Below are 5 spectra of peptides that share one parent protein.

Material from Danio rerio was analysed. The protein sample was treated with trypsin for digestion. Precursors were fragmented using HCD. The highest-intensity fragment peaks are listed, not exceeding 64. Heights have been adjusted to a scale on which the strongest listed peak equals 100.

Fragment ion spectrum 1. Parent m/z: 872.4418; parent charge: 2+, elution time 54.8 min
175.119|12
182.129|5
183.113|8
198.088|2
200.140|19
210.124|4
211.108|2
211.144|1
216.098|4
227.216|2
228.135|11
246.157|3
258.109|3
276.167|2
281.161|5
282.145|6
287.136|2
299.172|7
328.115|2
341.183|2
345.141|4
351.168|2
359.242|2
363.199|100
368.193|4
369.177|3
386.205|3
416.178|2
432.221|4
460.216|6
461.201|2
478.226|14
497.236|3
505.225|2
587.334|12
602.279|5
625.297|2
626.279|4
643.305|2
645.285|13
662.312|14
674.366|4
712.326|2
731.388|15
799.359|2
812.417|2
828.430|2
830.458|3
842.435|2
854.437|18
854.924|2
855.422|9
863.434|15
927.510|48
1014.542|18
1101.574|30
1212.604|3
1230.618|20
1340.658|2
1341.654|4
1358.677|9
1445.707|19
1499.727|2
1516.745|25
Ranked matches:
#1 QVASQESSPVGSPMLAR [99%]
Annotation: 175.119 y1 | 198.088 int SQ-18 | 200.140 a2 | 210.124 b2-18 | 211.108 b2-17 | 216.098 int SQ | 228.135 b2 | 246.157 y2 | 258.109 int QE | 281.161 b3-18 | 282.145 b3-17 | 287.136 int ASQ | 299.172 b3 | 341.183 int SPVG | 345.141 int SQE | 359.242 y3 | 368.193 b4-18 | 369.177 b4-17 | 386.205 b4 | 416.178 int ASQE | 497.236 b5-17 | 587.334 y5 | 625.297 b6-18 | 626.279 b6-17 | 643.305 b6 | 674.366 y6 | 712.326 b7-18 | 731.388 y7 | 799.359 b8-18 | 830.458 y8 | 863.434 p-18(2+) | 927.510 y9 | 1014.542 y10 | 1101.574 y11 | 1212.604 y12-18 | 1230.618 y12 | 1340.658 y13-18 | 1341.654 y13-17 | 1358.677 y13 | 1445.707 y14 | 1499.727 y15-17 | 1516.745 y15

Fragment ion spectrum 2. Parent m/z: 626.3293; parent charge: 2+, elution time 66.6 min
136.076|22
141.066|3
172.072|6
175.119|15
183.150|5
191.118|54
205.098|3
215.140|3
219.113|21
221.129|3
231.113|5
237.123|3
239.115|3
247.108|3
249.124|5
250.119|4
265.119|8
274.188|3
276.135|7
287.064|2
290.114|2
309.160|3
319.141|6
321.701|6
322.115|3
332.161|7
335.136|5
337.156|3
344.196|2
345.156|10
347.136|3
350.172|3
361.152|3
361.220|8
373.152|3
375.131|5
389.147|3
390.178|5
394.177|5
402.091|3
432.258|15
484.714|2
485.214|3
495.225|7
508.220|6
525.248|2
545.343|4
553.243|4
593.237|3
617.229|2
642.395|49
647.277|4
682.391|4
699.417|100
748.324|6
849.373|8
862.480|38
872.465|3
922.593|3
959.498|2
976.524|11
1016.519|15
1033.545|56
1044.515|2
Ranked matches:
#1 AFGNYGPIASVR [99%]
Annotation: 136.076 imm(Y) | 172.072 int GN | 175.119 y1 | 191.118 a2 | 205.098 int FG | 219.113 b2 | 274.188 y2 | 276.135 b3 | 319.141 int FGN | 321.701 y6(2+) | 335.136 int GNY | 344.196 y3-17 | 361.220 y3 | 373.152 b4-17 | 390.178 b4 | 432.258 y4 | 525.248 a5 | 545.343 y5 | 553.243 b5 | 593.237 b6-17 | 642.395 y6 | 682.391 y7-17 | 699.417 y7 | 862.480 y8 | 959.498 y9-17 | 976.524 y9 | 1016.519 y10-17 | 1033.545 y10

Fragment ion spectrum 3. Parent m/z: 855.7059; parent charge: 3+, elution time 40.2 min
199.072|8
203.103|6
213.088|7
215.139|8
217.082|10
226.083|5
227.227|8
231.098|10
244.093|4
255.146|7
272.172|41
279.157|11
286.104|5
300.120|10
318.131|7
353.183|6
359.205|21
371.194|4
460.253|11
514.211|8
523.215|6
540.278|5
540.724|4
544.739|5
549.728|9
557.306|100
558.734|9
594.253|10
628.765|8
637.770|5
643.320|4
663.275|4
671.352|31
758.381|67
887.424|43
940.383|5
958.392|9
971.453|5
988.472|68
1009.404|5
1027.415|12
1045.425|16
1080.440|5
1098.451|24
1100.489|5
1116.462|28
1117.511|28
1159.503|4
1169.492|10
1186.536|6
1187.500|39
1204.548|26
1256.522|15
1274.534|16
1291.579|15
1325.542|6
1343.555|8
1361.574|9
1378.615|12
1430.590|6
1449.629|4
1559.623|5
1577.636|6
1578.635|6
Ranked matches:
#1 ELQYHGDDSAASSSETESNPTSPR [99%]
Annotation: 199.072 int SE-18 | 203.103 int ET-28 | 213.088 int ET-18 | 215.139 a2 | 217.082 int SE | 231.098 int ET | 255.146 y2-17 | 272.172 y2 | 279.157 y5(2+) | 300.120 int SET-18 | 318.131 int SET | 353.183 b3-18 | 359.205 y3 | 371.194 b3 | 460.253 y4 | 514.211 b9-18(2+) | 523.215 b9(2+) | 540.278 y5-17 | 549.728 b10-18(2+) | 557.306 y5 | 558.734 b10(2+) | 594.253 b11(2+) | 628.765 b12-18(2+) | 637.770 b12(2+) | 671.352 y6 | 758.381 y7 | 887.424 y8 | 940.383 b8-18 | 958.392 b8 | 971.453 y9-17 | 988.472 y9 | 1027.415 b9-18 | 1045.425 b9 | 1098.451 b10-18 | 1100.489 y10-17 | 1116.462 b10 | 1117.511 y10 | 1159.503 a11 | 1169.492 b11-18 | 1186.536 y11-18 | 1187.500 b11 | 1204.548 y11 | 1256.522 b12-18 | 1274.534 b12 | 1291.579 y12 | 1343.555 b13-18 | 1361.574 b13 | 1378.615 y13 | 1430.590 b14-18 | 1559.623 b15-18 | 1577.636 b15 | 1578.635 b15 iso1

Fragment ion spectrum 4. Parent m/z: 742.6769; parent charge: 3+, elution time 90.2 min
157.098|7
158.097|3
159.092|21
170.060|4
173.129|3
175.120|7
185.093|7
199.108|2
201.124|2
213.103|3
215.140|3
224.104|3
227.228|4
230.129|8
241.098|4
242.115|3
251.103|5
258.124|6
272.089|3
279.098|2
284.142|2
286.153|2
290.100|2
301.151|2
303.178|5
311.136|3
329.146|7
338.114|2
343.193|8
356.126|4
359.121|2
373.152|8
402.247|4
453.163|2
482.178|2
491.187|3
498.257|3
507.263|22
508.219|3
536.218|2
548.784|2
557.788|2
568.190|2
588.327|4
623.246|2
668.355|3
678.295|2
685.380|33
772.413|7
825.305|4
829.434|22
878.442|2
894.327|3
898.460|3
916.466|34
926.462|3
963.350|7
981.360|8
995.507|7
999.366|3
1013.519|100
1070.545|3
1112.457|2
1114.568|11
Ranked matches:
#1 WADYSSDSSLTPSGSPWVQR [99%]
Annotation: 157.098 int PS-28 | 159.092 imm(W) | 173.129 int SL-28 | 175.120 y1 | 185.093 int PS | 199.108 int TP | 201.124 int SL | 215.140 int LT | 224.104 int PSG-18 | 230.129 a2 | 242.115 int PSG | 251.103 int YS | 258.124 b2 | 272.089 int SSD-18 | 279.098 int DY | 284.142 int PW | 286.153 y2-17 | 290.100 int SSD | 303.178 y2 | 329.146 int PSGS | 343.193 y5(2+) | 373.152 b3 | 402.247 y3 | 453.163 int DYSS | 498.257 y9-18(2+) | 507.263 y9(2+) | 508.219 a4 | 536.218 b4 | 548.784 y10-18(2+) | 557.788 y10(2+) | 588.327 y4 | 623.246 b5 | 668.355 y5-17 | 685.380 y5 | 772.413 y6 | 825.305 b7 | 829.434 y7 | 894.327 b8-18 | 898.460 y8-18 | 916.466 y8 | 981.360 b9-18 | 995.507 y9-18 | 999.366 b9 | 1013.519 y9 | 1112.457 b10 | 1114.568 y10

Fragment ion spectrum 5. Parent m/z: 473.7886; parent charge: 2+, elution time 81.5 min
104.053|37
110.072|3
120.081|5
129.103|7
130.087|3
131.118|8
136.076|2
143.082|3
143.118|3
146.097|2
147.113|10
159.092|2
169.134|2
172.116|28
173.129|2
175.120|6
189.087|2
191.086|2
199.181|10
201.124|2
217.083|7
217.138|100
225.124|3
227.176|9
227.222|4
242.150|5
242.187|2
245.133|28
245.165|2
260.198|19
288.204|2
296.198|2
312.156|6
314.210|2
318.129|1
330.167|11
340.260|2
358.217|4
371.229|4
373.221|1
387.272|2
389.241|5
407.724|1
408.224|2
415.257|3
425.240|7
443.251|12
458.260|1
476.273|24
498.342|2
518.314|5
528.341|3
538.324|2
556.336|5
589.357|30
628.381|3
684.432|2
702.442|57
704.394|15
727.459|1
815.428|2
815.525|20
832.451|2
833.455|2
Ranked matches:
#1 MLLLSELK [99%]
Annotation: 104.053 imm(M) | 129.103 y1-18 | 130.087 y1-17 | 147.113 y1 | 173.129 int LS-28 | 189.087 int SE-28 | 199.181 int LL-28 | 201.124 int LS | 217.083 int SE | 217.138 a2 | 227.176 int LL | 242.187 y2-18 | 245.133 b2 | 260.198 y2 | 296.198 int LLS-18 | 312.156 int LSE-18 | 314.210 int LLS | 330.167 int LSE | 340.260 int LLL | 358.217 b3 | 371.229 y3-18 | 389.241 y3 | 443.251 int LLSE | 458.260 y4-18 | 476.273 y4 | 589.357 y5 | 684.432 y6-18 | 702.442 y6 | 815.525 y7

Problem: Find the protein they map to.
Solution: La ribonucleoprotein 6, translational regulator a (larp6a, Q6PHD4).

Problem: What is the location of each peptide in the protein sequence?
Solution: MLLLSELK (171-178), AFGNYGPIASVR (210-221), ELQYHGDDSAASSSETESNPTSPR (317-340), WADYSSDSSLTPSGSPWVQR (407-426), QVASQESSPVGSPMLAR (429-445).

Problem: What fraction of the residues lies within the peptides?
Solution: The covered part amounts to 81 of 485 residues (17%).